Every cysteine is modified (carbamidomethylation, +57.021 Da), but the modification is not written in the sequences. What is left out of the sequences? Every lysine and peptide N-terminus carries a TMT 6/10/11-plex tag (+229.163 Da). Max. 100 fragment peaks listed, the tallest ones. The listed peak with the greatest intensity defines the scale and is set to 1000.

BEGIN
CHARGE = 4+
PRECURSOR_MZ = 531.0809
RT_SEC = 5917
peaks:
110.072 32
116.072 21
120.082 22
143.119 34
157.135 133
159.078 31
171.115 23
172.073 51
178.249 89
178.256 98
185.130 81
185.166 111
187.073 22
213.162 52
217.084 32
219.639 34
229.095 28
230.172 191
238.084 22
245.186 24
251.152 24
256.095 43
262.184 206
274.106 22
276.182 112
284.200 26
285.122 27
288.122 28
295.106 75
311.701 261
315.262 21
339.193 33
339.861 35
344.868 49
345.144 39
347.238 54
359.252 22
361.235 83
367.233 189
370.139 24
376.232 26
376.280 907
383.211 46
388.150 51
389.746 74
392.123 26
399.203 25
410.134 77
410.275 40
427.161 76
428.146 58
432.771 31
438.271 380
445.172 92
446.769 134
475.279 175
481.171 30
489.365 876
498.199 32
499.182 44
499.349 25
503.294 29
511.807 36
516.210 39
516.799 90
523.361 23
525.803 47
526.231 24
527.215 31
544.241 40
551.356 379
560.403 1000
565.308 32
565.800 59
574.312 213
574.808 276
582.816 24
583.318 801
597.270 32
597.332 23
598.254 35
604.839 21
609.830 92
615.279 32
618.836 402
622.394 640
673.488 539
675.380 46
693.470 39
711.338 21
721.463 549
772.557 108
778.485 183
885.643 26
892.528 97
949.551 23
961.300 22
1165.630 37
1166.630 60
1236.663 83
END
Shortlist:
- HAIAVGNGTDALVIALK - 99%
Mods: only the fixed ones; Calculated mass: 2120.2723 Da; Mass error: +10.4 ppm; Matched intensity: 84%; Bond coverage: 16 of 16; Species: Desulfitobacterium hafniense; Precursor neutral mass: 2120.294 Da
Assignments: 560.403 is y3; 376.280 is y1; 489.365 is y2; 583.318 is b10(2+); 622.394 is b4; 721.463 is b5; 673.488 is y4; 618.836 is b11(2+); 438.271 is b2; 551.356 is b3; 574.808 is b10-NH3(2+); 311.701 is b4(2+); 574.312 is b10-H2O(2+); 230.172 is intact tag; 367.233 is b1; 778.485 is b6; 475.279 is b8(2+); 446.769 is b7(2+); 157.135 is AI-CO internal; 276.182 is b3(2+); 185.166 is LV-CO internal; 772.557 is y5; 892.528 is b7; 609.830 is b11-H2O(2+); 516.799 is b9-H2O(2+); 1236.663 is b11; 361.235 is b5(2+); 185.130 is AI internal; 389.746 is b6(2+); 213.162 is LV internal; 388.150 is NGTD internal; 172.073 is GN internal; 525.803 is b9(2+); 675.380 is b12(2+); 256.095 is GTD-H2O internal; 410.275 is a2; 345.144 is GTDA internal; 693.470 is a5; 1165.630 is b10; 143.119 is AV-CO internal; 219.639 is b2(2+); 110.072 is H immonium; 217.084 is TD internal; 159.078 is GT internal; 229.095 is GNG internal; 288.122 is TDA internal; 885.643 is y6; 284.200 is IAV internal; 245.186 is y2(2+); 949.551 is b8; 171.115 is AV internal; 523.361 is a3; 359.252 is y1-NH3; 274.106 is GTD internal; 187.073 is DA internal

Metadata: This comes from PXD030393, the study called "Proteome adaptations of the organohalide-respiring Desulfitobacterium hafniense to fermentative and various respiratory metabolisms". Species: Desulfitobacterium hafniense DCB-2. Cell pellets sonicated, SDS-solubilised, FASP digestion with Lys-C/trypsin, TMT10plex labelling, pooled, OFF-Gel fractionation into 12 fractions; nano RP C18 LC on Orbitrap Fusion Lumos, top-speed DDA with HCD. The protease used was trypsin. Instrument: Orbitrap Fusion Lumos (fragmentation by HCD).